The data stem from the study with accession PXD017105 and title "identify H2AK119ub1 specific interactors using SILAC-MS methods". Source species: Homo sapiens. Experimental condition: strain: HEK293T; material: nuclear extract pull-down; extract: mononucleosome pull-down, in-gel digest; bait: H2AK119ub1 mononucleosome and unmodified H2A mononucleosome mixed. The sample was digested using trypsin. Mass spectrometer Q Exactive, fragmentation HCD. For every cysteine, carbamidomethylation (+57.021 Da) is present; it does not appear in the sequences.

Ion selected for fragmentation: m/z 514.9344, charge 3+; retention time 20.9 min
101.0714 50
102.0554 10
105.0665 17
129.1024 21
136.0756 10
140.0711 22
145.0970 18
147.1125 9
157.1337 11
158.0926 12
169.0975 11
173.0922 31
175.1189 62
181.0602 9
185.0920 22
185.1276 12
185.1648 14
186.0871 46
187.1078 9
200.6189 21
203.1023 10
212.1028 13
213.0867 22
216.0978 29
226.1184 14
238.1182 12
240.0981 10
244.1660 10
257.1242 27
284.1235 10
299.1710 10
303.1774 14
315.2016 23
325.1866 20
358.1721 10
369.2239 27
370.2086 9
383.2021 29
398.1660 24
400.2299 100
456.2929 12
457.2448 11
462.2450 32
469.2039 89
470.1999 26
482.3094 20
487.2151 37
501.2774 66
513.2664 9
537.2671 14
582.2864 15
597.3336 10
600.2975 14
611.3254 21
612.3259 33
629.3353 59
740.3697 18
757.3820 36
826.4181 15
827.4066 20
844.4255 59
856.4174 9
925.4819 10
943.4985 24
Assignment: ETANAIVSQQTPQR, 99%
Mods: none | Calculated monoisotopic mass: 1541.7798 Da | Precursor error: +1.0 ppm | Protein: Replication factor C subunit 3 (RFC3, P40938) | Organism: Homo sapiens
What each peak is:
Q immonium	101.0714
a1+	102.0554
int(TA-CO)	145.0970
int(AI-CO)	157.1337
y1-NH3+	158.0926
int(VS-H2O)	169.0975
int(TA)	173.0922
y1+	175.1189
int(AI)	185.1276
int(AN)	186.0871
int(VS)	187.1078
y3++	200.6189
a2+	203.1023
b2-H2O+	213.0867
int(SQ)	216.0978
int(PQ)	226.1184
int(QQ)	257.1242
b3-H2O+	284.1235
int(NAI)	299.1710
y2+	303.1774
int(QQT)	358.1721
int(ANAI)	370.2086
y3-NH3+	383.2021
b4-H2O+	398.1660
y3+	400.2299
b5-H2O+	469.2039
b5+	487.2151
y4+	501.2774
b6-H2O+	582.2864
b6+	600.2975
y5-H2O+	611.3254
y11-H2O++	612.3259
y5+	629.3353
y6-NH3+	740.3697
y7-H2O+	826.4181
y7-NH3+	827.4066
y7+	844.4255
y8-H2O+	925.4819
y8+	943.4985